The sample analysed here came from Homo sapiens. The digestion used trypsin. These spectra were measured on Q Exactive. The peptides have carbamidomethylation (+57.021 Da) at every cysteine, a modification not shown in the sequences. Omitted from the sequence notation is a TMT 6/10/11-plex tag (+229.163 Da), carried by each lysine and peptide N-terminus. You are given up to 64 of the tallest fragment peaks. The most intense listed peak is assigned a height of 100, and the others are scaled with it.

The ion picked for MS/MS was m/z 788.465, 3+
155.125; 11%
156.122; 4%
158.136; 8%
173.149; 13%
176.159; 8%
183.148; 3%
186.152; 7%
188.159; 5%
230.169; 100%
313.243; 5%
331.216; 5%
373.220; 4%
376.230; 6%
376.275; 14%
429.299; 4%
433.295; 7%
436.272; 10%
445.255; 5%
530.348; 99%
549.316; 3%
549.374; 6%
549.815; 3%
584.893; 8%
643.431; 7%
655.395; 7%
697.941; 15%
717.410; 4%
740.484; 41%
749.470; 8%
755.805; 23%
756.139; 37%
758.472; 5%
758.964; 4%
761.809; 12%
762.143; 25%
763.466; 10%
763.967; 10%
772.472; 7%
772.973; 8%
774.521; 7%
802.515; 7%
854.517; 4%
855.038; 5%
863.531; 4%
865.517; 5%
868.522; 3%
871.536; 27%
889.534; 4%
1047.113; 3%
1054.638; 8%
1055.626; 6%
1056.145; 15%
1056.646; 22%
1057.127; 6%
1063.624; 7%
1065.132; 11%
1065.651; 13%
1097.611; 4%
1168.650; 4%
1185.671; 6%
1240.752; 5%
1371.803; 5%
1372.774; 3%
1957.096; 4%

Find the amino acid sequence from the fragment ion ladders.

The precursor is at m/z 788.465, its charge is 3+, and its neutral mass is 2362.373 Da.

With water plus a proton (19.018) as the starting point, the y ladder from the C-terminus reads:
y1 376.275: +357.257 = K(+229.16)
y2 433.295: +57.020 = G
y3 530.348: +97.053 = P
y4 643.431: +113.083 = L/I
y5 740.484: +97.053 = P
Last y ion to whole peptide (MH+): 1622.90 = a gap, not read here

b series, N-terminal end first, starting from the mass of a proton (1.007):
b1 331.216: +330.209 = T with the terminal +229.16
b2 445.255: +114.039 = N
b3 802.515: +357.260 = K(+229.16)

Between the cleavages of b 802.515 and y 740.484, by the precursor mass: 821.39 = a gap, not read here

These steps get as far as TNK{821.39}PLPGK, leaving the gaps open. Leu and Ile weigh the same, so both are written L.

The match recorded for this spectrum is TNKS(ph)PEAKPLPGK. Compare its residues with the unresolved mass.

The gap of 821.39 is S(ph)PEAK(tmt), calculated 821.389.
Whole peptide: calculated 2362.380 Da, measured 2362.373.

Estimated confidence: confident
Explained peaks: tag ion 230.169, b1 331.216, y1 376.275, internal AK 429.299, y2 433.295, b4-H3PO4²⁺ 436.272, b2 445.255, y3 530.348, b6-H3PO4²⁺ 549.316, y6²⁺ 549.374, b6-H3PO4²⁺ isotope 549.815, y7²⁺ 584.893, y4 643.431, internal PEAK 655.395, y9²⁺ 697.941, y5 740.484, precursor-H3PO4³⁺ 755.805, precursor-H3PO4³⁺ isotope 756.139, b8-H3PO4²⁺ 763.466, b8-H3PO4²⁺ isotope 763.967, a3 774.521, b3 802.515, b4-H3PO4 871.536